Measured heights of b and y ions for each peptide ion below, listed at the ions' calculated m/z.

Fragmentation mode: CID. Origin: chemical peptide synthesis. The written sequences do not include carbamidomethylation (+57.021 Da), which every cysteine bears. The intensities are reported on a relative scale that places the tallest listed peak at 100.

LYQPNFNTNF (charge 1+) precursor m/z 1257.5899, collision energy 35
> [381.177]=1 "y3"
> [405.213]=1 "b3"
> [495.220]=1 "y4"
> [502.266]=1 "b4"
> [616.309]=1 "b5"
> [642.288]=2 "y5"
> [756.331]=1 "y6"
> [763.377]=12 "b6"
> [853.384]=100 "y7"
> [877.420]=7 "b7"
> [978.468]=8 "b8"
> [981.442]=21 "y8"
> [1092.511]=12 "b9"
> [1144.506]=1 "y9"

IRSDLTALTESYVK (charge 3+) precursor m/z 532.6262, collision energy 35
> [147.113]=1 "y1"
> [205.126]=1 "y3 2+"
> [236.629]=1 "b4 2+"
> [246.181]=4 "y2"
> [270.192]=2 "b2"
> [293.171]=2 "b5 2+"
> [313.163]=4 "y5 2+"
> [343.695]=20 "b6 2+"
> [357.224]=4 "b3"
> [363.687]=18 "y6 2+"
> [379.214]=24 "b7 2+"
> [409.245]=13 "y3"
> [420.229]=26 "y7 2+"
> [435.756]=71 "b8 2+"
> [455.748]=10 "y8 2+"
> [472.251]=11 "b4"
> [486.280]=52 "b9 2+"
> [496.277]=25 "y4"
> [506.271]=17 "y9 2+"
> [550.801]=10 "b10 2+"
> [585.336]=26 "b5"
> [594.317]=13 "b11 2+"
> [620.327]=2 "y11 2+"
> [625.319]=42 "y5"
> [663.843]=3 "y12 2+"
> [675.849]=11 "b12 2+"
> [686.383]=31 "b6"
> [725.383]=58 "b13 2+"
> [726.367]=100 "y6"
> [741.894]=6 "y13 2+"
> [757.420]=48 "b7"
> [839.451]=19 "y7"
> [870.504]=9 "b8"
> [910.488]=4 "y8"
> [971.552]=1 "b9"
> [1011.536]=1 "y9"
> [1124.620]=1 "y10"
> [1350.690]=1 "b12"

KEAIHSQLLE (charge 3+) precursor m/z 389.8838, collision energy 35
> [148.060]=19 "y1"
> [165.095]=1 "b3 2+"
> [258.145]=1 "b2"
> [261.145]=5 "y2"
> [329.182]=1 "b3"
> [333.682]=1 "b6 2+"
> [374.229]=1 "y3"
> [397.711]=1 "b7 2+"
> [420.235]=1 "y7 2+"
> [442.266]=1 "b4"
> [454.253]=34 "b8 2+"
> [502.287]=5 "y4"
> [510.795]=100 "b9 2+"
> [520.275]=3 "y9 2+"
> [579.325]=1 "b5"
> [589.319]=1 "y5"
> [666.357]=1 "b6"
> [726.378]=1 "y6"
> [794.416]=1 "b7"
> [907.500]=1 "b8"
> [910.499]=1 "y8"

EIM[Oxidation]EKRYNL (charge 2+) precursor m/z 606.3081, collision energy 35
> [243.134]=1 "b2"
> [246.145]=1 "y2"
> [283.158]=1 "y4 2+"
> [324.157]=1 "b5 2+"
> [347.206]=1 "y5 2+"
> [390.169]=1 "b3"
> [402.208]=1 "b6 2+"
> [409.208]=1 "y3"
> [483.739]=1 "b7 2+"
> [485.245]=17 "y7 2+"
> [519.212]=1 "b4"
> [540.761]=22 "b8 2+"
> [541.787]=18 "y8 2+"
> [565.309]=100 "y4"
> [647.307]=1 "b5"
> [693.404]=11 "y5"
> [803.408]=2 "b6"
> [822.447]=6 "y6"
> [966.471]=1 "b7"
> [969.482]=3 "y7"
> [1080.514]=1 "b8"
> [1082.566]=1 "y8"

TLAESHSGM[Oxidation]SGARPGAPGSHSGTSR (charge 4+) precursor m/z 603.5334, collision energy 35
> [175.119]=1 "y1"
> [215.139]=5 "b2"
> [215.442]=5 "y6 3+"
> [262.151]=1 "y2"
> [286.176]=2 "b3"
> [320.158]=1 "b6 2+"
> [322.659]=4 "y6 2+"
> [363.199]=1 "y3"
> [363.674]=1 "b7 2+"
> [366.175]=1 "y7 2+"
> [370.848]=1 "y12 3+"
> [392.185]=1 "b8 2+"
> [415.219]=1 "b4"
> [420.220]=6 "y4"
> [422.881]=1 "y13 3+"
> [434.535]=2 "b13 3+"
> [443.212]=4 "y9 2+"
> [466.886]=1 "b14 3+"
> [494.578]=2 "y16 3+"
> [502.251]=2 "b5"
> [507.242]=24 "y11 2+"
> [507.252]=24 "y5"
> [509.219]=1 "b10 2+"
> [509.572]=1 "b16 3+"
> [537.730]=1 "b11 2+"
> [541.923]=2 "b17 3+"
> [555.768]=7 "y12 2+"
> [562.597]=8 "y18 3+"
> [573.248]=1 "b12 2+"
> [589.941]=1 "b19 3+"
> [591.608]=19 "y19 3+"
> [633.819]=2 "y13 2+"
> [635.627]=3 "b20 3+"
> [637.294]=21 "y20 3+"
> [639.310]=5 "b6"
> [651.299]=2 "b13 2+"
> [666.305]=23 "y21 3+"
> [669.337]=1 "y14 2+"
> [683.645]=1 "b22 3+"
> [697.848]=5 "y15 2+"
> [709.319]=13 "y22 3+"
> [717.328]=1 "b23 3+"
> [726.342]=2 "b7"
> [728.336]=1 "b15 2+"
> [732.998]=100 "y23 3+"
> [741.364]=3 "y16 2+"
> [746.338]=2 "b24 3+"
> [763.854]=7 "b16 2+"
> [770.693]=5 "y24 3+"
> [783.363]=1 "b8"
> [788.365]=1 "y8"
> [812.381]=1 "b17 2+"
> [814.882]=1 "y17 2+"
> [840.892]=4 "b18 2+"
> [843.392]=4 "y18 2+"
> [884.408]=12 "b19 2+"
> [885.417]=4 "y9"
> [886.908]=8 "y19 2+"
> [952.937]=1 "b20 2+"
> [956.454]=1 "y10"
> [1013.476]=1 "y11"
> [1017.431]=1 "b10"
> [1110.529]=1 "y12"
> [1266.630]=1 "y13"

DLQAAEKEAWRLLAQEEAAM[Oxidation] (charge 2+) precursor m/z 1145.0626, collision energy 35
> [357.177]=4 "b3"
> [428.214]=9 "b4"
> [437.170]=3 "y4"
> [499.251]=12 "b5"
> [566.213]=5 "y5"
> [574.292]=1 "y10 2+"
> [628.294]=17 "b6"
> [649.828]=2 "b11 2+"
> [667.332]=4 "y11 2+"
> [694.271]=11 "y6"
> [706.370]=3 "b12 2+"
> [756.389]=6 "b7"
> [762.912]=5 "b13 2+"
> [765.308]=21 "y7"
> [767.372]=3 "y13 2+"
> [798.431]=6 "b14 2+"
> [831.419]=9 "y14 2+"
> [862.460]=19 "b15 2+"
> [878.392]=8 "y8"
> [885.431]=23 "b8"
> [926.981]=35 "b16 2+"
> [931.459]=7 "y16 2+"
> [956.468]=22 "b9"
> [966.978]=10 "y17 2+"
> [991.477]=74 "y9"
> [991.503]=74 "b17 2+"
> [1027.021]=43 "b18 2+"
> [1031.007]=9 "y18 2+"
> [1062.540]=57 "b19 2+"
> [1087.549]=47 "y19 2+"
> [1147.578]=1 "y10"
> [1298.649]=25 "b11"
> [1333.657]=21 "y11"
> [1404.694]=30 "y12"
> [1411.733]=23 "b12"
> [1524.817]=100 "b13"
> [1533.737]=22 "y13"
> [1595.854]=51 "b14"
> [1661.832]=16 "y14"
> [1723.913]=29 "b15"
> [1790.874]=7 "y15"
> [1852.955]=12 "b16"
> [1861.911]=6 "y16"
> [1932.948]=2 "y17"
> [1981.998]=4 "b17"

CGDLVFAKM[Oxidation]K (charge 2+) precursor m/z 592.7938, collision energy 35
> [218.059]=8 "b2"
> [294.148]=21 "y2"
> [333.086]=85 "b3"
> [370.212]=4 "y6 2+"
> [422.243]=16 "y3"
> [426.754]=11 "y7 2+"
> [446.170]=39 "b4"
> [446.223]=39 "b8 2+"
> [484.268]=11 "y8 2+"
> [493.280]=29 "y4"
> [519.741]=16 "b9 2+"
> [545.239]=28 "b5"
> [640.349]=100 "y5"
> [692.307]=10 "b6"
> [739.417]=42 "y6"
> [763.344]=20 "b7"
> [852.501]=50 "y7"
> [891.439]=17 "b8"
> [967.528]=5 "y8"
> [1024.550]=6 "y9"
> [1038.475]=22 "b9"

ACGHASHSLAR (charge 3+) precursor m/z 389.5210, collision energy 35
> [175.119]=1 "y1"
> [180.124]=1 "y3 2+"
> [213.581]=1 "b4 2+"
> [232.075]=12 "b2"
> [246.156]=3 "y2"
> [249.100]=1 "b5 2+"
> [289.096]=1 "b3"
> [292.169]=4 "y5 2+"
> [335.685]=5 "y6 2+"
> [359.240]=8 "y3"
> [361.145]=17 "b7 2+"
> [371.204]=19 "y7 2+"
> [404.661]=2 "b8 2+"
> [426.155]=4 "b4"
> [439.733]=8 "y8 2+"
> [446.272]=15 "y4"
> [461.203]=2 "b9 2+"
> [468.244]=100 "y9 2+"
> [497.193]=3 "b5"
> [548.259]=18 "y10 2+"
> [583.331]=1 "y5"
> [584.225]=2 "b6"
> [670.363]=2 "y6"
> [721.283]=1 "b7"
> [741.400]=4 "y7"
> [808.315]=1 "b8"

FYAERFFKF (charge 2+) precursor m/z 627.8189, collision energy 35
> [294.181]=12 "y2"
> [311.139]=28 "b2"
> [334.164]=1 "b5 2+"
> [372.713]=1 "y5 2+"
> [382.176]=8 "b3"
> [407.698]=1 "b6 2+"
> [437.235]=1 "y6 2+"
> [441.250]=5 "y3"
> [472.753]=18 "y7 2+"
> [481.232]=2 "b7 2+"
> [511.219]=4 "b4"
> [545.279]=41 "b8 2+"
> [554.285]=70 "y8 2+"
> [588.318]=4 "y4"
> [667.320]=12 "b5"
> [744.419]=16 "y5"
> [814.388]=19 "b6"
> [873.462]=14 "y6"
> [944.499]=60 "y7"
> [961.457]=100 "b7"
> [1089.552]=9 "b8"
> [1107.562]=3 "y8"

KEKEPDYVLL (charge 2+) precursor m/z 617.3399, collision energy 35
> [245.186]=16 "y2"
> [258.145]=2 "b2"
> [306.671]=1 "b5 2+"
> [344.254]=1 "y3"
> [364.185]=1 "b6 2+"
> [386.240]=3 "b3"
> [445.716]=4 "b7 2+"
> [495.251]=29 "b8 2+"
> [507.318]=4 "y4"
> [515.282]=19 "b4"
> [551.793]=100 "b9 2+"
> [553.292]=3 "y9 2+"
> [719.397]=9 "y6"
> [727.362]=11 "b6"
> [848.440]=2 "y7"
> [890.425]=9 "b7"
> [976.535]=3 "y8"
> [989.494]=34 "b8"
> [1102.578]=3 "b9"
> [1105.578]=7 "y9"